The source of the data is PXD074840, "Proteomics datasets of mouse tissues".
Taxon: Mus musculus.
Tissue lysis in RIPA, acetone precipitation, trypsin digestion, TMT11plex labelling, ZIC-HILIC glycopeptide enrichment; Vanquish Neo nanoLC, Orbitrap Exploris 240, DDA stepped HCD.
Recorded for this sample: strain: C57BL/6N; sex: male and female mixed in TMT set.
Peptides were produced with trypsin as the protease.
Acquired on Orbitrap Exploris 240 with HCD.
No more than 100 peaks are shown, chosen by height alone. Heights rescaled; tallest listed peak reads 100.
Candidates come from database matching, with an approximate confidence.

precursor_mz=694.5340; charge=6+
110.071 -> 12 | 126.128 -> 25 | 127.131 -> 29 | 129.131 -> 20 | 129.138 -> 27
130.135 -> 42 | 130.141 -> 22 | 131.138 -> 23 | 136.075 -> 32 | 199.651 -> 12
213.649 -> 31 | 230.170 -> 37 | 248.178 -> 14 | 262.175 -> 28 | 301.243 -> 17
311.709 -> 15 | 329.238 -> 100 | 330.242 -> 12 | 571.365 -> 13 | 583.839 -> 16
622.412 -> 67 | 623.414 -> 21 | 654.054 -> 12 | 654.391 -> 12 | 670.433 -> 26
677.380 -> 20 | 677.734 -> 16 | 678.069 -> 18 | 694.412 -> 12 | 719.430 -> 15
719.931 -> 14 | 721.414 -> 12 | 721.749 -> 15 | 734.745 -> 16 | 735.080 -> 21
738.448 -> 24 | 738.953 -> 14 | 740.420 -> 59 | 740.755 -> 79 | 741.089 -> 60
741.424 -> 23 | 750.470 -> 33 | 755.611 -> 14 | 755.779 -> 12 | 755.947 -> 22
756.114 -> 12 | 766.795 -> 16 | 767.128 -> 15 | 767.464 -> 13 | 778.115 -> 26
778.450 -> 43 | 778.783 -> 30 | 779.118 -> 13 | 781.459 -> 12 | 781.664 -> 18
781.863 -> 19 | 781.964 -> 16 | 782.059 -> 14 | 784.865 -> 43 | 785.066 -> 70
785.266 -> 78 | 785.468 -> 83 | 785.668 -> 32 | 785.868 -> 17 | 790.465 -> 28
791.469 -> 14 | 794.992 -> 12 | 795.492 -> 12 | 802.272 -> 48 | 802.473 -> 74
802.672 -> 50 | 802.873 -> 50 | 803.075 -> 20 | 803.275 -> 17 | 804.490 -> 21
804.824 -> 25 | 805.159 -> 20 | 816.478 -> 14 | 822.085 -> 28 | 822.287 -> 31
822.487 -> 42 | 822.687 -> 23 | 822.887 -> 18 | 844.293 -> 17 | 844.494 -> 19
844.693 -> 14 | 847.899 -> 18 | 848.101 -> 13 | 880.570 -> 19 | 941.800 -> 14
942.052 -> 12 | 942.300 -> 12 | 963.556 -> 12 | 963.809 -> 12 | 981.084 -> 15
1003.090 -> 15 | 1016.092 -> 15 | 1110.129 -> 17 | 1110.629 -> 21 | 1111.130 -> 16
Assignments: y10^2+ = 719.430; b5 = 677.380; b6 = 790.465; y12-H2O^2+ = 781.459; y12-NH3^2+ = 781.964; imm. H = 110.071; imm. Y = 136.075; cleaved tag = 230.170; reporter = 126.128; reporter = 127.131; reporter = 129.131; reporter = 129.138; reporter = 130.135; reporter = 130.141; reporter = 131.138; y10^2+ M+1 = 719.931; b6 M+1 = 791.469
Hits: {"[TMT6plex]-ATFAGLYSLDMGEEGDQAIAEALAAPSHFVLK[TMT6plex]PQR": "low, 60%"}